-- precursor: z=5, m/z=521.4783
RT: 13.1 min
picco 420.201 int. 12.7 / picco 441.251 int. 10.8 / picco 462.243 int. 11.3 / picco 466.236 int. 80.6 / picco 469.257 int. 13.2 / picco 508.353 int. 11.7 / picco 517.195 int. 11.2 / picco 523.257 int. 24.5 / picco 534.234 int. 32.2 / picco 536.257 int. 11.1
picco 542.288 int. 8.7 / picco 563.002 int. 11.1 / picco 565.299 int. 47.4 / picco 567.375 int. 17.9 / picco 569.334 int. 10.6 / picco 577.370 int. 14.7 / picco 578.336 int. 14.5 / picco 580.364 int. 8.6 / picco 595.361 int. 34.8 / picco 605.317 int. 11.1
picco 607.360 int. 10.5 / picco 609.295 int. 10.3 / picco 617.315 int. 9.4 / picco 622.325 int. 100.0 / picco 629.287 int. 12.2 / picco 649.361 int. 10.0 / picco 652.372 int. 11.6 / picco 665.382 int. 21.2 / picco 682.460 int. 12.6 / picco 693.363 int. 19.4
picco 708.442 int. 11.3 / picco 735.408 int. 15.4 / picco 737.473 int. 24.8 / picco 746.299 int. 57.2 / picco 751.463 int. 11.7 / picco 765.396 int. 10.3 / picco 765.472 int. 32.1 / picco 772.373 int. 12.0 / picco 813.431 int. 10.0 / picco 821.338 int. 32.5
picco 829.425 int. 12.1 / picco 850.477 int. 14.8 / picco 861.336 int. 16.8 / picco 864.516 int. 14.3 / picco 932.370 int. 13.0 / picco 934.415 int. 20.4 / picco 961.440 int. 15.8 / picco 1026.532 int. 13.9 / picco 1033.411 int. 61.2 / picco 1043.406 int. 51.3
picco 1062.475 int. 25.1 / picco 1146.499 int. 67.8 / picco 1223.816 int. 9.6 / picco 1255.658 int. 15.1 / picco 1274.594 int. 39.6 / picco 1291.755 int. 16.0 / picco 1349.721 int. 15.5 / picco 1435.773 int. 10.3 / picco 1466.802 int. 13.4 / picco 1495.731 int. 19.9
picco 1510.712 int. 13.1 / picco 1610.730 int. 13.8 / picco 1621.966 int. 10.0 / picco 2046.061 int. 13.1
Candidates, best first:
  KLTADFRDDPDPRKVNLGVGAYR: 0.60
Precursor neutral mass: 2602.355 Da
Fragment ions:
466.236 y4
565.299 y5
622.325 y6
735.408 y7
665.382 y12²⁺
1274.594 b11
629.287 b11-NH3²⁺
1510.712 b13-NH3
595.361 internal PRKVN
708.442 internal PRKVNL

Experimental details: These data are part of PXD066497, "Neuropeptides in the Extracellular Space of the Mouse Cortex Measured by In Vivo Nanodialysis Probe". The sample comes from Mus musculus. The peptides under study were measured in the absence of a protease digestion step. Mass spectrometer used: timsTOF Pro.